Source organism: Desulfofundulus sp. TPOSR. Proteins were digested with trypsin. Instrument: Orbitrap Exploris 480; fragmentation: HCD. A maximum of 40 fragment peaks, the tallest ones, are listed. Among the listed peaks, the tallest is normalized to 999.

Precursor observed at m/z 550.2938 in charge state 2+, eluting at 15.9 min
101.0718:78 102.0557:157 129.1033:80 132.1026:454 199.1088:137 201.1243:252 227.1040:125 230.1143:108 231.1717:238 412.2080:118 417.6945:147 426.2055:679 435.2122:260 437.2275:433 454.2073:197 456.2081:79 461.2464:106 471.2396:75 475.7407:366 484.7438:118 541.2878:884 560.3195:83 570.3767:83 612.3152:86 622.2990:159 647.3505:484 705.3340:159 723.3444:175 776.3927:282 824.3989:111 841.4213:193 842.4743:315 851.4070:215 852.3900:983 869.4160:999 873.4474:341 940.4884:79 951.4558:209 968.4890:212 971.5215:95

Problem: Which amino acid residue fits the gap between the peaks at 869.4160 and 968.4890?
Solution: Taking the difference yields 99.0730, in agreement with valine (V), residue mass 99.0684.

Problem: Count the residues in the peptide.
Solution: The peptide is 10 residues long.

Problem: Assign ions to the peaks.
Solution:
y1 +L 132.1026
y2 +V 231.1717
y8 842.4743
y9 +E 971.5215
b8 869.4160
b8 2+ 435.2122
b9 +V 968.4890
b9 2+ 484.7438
b4-NH3 454.2073
b6-NH3 622.2990
b7-NH3 723.3444
b8-H2O 851.4070
b8-NH3 852.3900
b8-H2O 2+ 426.2055
b9-NH3 951.4558
b9-H2O 2+ 475.7407
a1 101.0718
a2 230.1143
a8 841.4213
a9 940.4884
prec-H2O 2+ 541.2878
immonium E 102.0557

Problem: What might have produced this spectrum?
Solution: QEGRPATEVL (prob. 99%)

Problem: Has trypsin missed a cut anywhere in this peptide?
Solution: Missed cleavages: none.

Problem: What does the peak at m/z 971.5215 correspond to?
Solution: The ion observed at m/z 971.5215 is y9. It represents the last 9 residues (EGRPATEVL), charge 1+.

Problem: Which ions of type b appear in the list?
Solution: b8 and b9.